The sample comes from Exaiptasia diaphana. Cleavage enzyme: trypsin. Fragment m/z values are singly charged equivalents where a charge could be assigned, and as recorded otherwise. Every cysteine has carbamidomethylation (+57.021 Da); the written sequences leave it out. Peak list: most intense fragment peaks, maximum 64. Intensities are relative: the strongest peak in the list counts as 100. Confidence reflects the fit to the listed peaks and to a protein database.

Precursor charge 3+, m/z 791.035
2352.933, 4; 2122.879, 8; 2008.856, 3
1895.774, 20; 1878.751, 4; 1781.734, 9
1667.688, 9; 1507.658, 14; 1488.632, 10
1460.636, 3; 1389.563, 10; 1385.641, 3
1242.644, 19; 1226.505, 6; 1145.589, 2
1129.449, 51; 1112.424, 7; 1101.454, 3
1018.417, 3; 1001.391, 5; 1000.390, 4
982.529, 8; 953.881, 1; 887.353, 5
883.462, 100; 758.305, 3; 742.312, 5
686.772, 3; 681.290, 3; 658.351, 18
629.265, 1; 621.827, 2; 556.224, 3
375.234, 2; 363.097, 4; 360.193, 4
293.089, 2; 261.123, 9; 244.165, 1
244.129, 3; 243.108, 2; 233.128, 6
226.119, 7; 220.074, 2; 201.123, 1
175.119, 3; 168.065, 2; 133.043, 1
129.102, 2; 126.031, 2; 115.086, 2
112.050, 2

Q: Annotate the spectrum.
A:
- 175.119: y1
- 375.234: y3
- 658.351: y6
- 883.462: y8
- 982.529: y9
- 1145.589: y10
- 1242.644: y11
- 621.827: y11^2
- 629.265: b6
- 758.305: b7
- 887.353: b8
- 1001.391: b9
- 1129.449: b10
- 1226.505: b11
- 1389.563: b12
- 1488.632: b13
- 1112.424: b10-NH3
- 556.224: b10-H2O^2
- 686.772: b12-NH3^2
- 1101.454: a10
- 1460.636: a13
- 201.123: internal-VT
- 226.119: internal-QP
- 233.128: internal-PY-CO
- 243.108: internal-NQ
- 261.123: internal-PY
- 360.193: internal-PYV

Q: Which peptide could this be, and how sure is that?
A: DGGRDQEENQPYVPQPADVTR
Posterior probability: 0.99

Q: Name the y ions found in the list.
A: y1, y3, y6, y8, y9, y10 and y11.

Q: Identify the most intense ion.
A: m/z 883.462 represents y8, namely the last 8 residues (PQPADVTR), charge 1+.

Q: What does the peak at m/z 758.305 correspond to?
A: m/z: 758.305 | Ion: b7 | Description: the first 7 residues (DGGRDQE), charge 1+